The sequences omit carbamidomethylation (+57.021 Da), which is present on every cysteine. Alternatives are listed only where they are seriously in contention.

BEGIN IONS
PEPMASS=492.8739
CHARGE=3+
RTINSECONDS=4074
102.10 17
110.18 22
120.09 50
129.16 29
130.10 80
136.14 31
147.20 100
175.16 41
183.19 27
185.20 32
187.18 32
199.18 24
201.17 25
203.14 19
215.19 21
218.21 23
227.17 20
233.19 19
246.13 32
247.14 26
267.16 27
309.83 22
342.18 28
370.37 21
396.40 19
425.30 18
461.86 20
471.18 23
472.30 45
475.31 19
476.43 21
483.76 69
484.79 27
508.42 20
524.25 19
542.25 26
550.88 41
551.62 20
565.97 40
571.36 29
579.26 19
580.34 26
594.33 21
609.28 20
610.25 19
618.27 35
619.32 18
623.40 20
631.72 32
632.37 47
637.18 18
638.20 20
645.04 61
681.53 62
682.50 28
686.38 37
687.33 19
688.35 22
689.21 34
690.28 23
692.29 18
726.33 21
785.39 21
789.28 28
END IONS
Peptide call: LTW[+3.9949]HSCPEDEAQ [fairly confident]
Mods: oxidation to kynurenine on W3
Chemical formula: C61H89N17O24S
Monoisotopic mass: 1475.5987 Da
Backbone bonds with an ion: 7 of 11
Protein: Chromobox protein homolog 3 (Cbx3, P23198)
Organism: Mus musculus
Order not fixed by the main ion series: L1-T2, W3-H4, S5-C6, P7-E8
Fragment matches:
147.20,y1
218.21,y2
688.35,y6
631.72,y10++
215.19,b2
542.25,b4
789.28,b6
508.42,b8++
565.97,b9++
524.25,b4-H2O
187.18,a2
110.18,imm(H)

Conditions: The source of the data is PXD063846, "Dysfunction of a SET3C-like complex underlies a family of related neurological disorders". Species of origin: Mus musculus. Protease for the digest: trypsin. Spectra were acquired by HCD fragmentation. Fragment tolerance: 0.5 m/z.